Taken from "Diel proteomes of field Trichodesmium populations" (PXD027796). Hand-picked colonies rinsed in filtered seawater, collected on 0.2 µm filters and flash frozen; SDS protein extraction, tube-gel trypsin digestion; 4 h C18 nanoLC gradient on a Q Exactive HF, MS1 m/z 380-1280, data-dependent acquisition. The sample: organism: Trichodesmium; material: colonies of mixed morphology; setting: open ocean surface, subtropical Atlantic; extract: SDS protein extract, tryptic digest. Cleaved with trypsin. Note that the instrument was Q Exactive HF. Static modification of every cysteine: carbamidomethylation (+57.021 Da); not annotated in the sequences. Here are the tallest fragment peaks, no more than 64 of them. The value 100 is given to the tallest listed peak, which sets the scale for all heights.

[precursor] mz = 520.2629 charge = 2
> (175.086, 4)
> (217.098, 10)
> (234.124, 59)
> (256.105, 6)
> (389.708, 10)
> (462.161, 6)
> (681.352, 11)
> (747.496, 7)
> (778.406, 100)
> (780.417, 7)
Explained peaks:
389.708  y6^2
778.406  b6
234.124  a2
Potential peptides:
  NFKKMEDK (85%)
Mods: none
Chemical formula: C45H74N12O14S
Precursor mass error: -5.4 ppm
Bond coverage: 2 of 7
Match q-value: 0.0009
Neutral mass: 1038.511 Da